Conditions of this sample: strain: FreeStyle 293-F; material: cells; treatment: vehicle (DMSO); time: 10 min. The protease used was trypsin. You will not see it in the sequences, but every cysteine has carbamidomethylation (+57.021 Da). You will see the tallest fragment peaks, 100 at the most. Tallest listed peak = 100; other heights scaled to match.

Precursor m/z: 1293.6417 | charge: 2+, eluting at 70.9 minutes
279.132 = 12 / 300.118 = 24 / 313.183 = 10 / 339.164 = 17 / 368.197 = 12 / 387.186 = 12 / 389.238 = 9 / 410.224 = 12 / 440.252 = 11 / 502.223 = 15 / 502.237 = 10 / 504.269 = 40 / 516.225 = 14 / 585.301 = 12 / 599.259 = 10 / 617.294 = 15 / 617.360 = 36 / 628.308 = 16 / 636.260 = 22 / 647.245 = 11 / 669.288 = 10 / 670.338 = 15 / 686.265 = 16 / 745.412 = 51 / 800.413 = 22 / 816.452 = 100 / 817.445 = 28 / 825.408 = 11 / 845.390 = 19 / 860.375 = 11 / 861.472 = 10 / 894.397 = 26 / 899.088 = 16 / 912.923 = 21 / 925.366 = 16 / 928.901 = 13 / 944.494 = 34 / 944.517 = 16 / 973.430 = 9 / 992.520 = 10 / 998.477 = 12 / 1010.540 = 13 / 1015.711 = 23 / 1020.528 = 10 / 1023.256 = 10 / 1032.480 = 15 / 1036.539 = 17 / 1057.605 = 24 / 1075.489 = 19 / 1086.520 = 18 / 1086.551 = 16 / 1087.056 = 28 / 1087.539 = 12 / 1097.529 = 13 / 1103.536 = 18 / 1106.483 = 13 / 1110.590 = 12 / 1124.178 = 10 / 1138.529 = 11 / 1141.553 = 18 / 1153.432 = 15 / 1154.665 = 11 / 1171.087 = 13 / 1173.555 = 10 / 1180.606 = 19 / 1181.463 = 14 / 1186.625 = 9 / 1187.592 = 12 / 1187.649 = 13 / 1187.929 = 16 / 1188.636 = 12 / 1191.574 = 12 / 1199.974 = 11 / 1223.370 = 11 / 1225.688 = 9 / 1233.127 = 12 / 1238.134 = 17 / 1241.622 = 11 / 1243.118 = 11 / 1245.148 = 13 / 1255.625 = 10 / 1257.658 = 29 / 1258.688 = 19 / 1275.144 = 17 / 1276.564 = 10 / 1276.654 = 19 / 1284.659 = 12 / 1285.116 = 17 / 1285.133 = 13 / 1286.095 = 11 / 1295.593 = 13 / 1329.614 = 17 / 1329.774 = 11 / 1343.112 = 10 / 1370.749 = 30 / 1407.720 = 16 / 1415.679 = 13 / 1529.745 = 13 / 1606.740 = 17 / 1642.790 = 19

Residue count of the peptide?
Number of residues: 23.

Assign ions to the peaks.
{"389.238": "y3 +ELK", "504.269": "y4 +D", "617.360": "y5 +I", "745.412": "y6 +Q", "816.452": "y7 +A", "944.494": "y8 +Q", "1057.605": "y9 +L", "1186.625": "y10 +E", "1257.658": "y11 +A", "1370.749": "y12 +I", "1086.551": "y19²⁺", "516.225": "b5", "845.390": "b8 +TDL", "973.430": "b9 +Q", "1329.614": "b12 +DQI", "1642.790": "b15 +AEL", "1171.087": "y21-NH3²⁺", "599.259": "b6-H2O", "1284.659": "precursor-H2O²⁺", "1285.133": "precursor-NH3²⁺", "1087.056": "y19²⁺ iso1"}

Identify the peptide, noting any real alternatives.
1. LDGETTDLQDQIAELQAQIDELK - 99%

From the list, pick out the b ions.
b5, b8, b9, b12 and b15.